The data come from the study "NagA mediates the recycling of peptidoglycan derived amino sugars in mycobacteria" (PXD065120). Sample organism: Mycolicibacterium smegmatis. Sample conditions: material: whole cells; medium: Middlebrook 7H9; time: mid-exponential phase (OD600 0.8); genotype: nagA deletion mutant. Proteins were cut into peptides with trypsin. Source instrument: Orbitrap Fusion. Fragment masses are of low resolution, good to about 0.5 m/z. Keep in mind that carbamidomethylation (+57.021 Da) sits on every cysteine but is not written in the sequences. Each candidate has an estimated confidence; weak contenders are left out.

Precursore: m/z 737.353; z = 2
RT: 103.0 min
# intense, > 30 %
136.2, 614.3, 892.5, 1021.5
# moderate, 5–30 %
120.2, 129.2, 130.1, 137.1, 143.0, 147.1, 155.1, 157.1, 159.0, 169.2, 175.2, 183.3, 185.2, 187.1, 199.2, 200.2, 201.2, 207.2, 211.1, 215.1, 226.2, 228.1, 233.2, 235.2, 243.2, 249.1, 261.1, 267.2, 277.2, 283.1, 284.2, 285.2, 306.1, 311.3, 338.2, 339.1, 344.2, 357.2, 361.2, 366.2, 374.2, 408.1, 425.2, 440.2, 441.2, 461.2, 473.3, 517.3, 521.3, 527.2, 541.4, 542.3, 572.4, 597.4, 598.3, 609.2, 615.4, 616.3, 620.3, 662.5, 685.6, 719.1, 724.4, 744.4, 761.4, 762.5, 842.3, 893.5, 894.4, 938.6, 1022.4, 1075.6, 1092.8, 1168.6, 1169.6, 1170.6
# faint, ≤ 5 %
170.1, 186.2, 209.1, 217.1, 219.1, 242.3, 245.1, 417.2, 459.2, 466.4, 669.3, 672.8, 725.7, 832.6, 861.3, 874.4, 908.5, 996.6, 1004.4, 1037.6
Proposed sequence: AAYFEMFPGVWR (very strong)
Monoisotopic mass: 1472.6911 Da
Share of listed intensity explained: 46%
Backbone bonds with an ion: 9 of 11
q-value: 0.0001
Source protein: Acetoacetyl-CoA synthase (MSMEG_6024, A0R511)
Protein positions: 482-493
Precursor neutral mass: 1472.691 Da
Assigned peaks: 175.2 = y1+ +R | 361.2 = y2+ +W | 517.3 = y4+ +GV | 614.3 = y5+ +P | 761.4 = y6+ +F | 892.5 = y7+ +M | 1021.5 = y8+ +E | 1168.6 = y9+ +F | 143.0 = b2+ +AA | 306.1 = b3+ +Y | 157.1 = y1-H2O+ | 344.2 = y2-NH3+ | 597.4 = y5-NH3+ | 744.4 = y6-NH3+ | 874.4 = y7-H2O+ | 1004.4 = y8-NH3+ | 842.3 = b7-H2O+ | 425.2 = a4+ | 120.2 = immonium F | 136.2 = immonium Y | 159.0 = immonium W | 598.3 = y5-NH3+ iso1 | 615.4 = y5+ iso1 | 762.5 = y6+ iso1 | 893.5 = y7+ iso1 | 1022.4 = y8+ iso1 | 1169.6 = y9+ iso1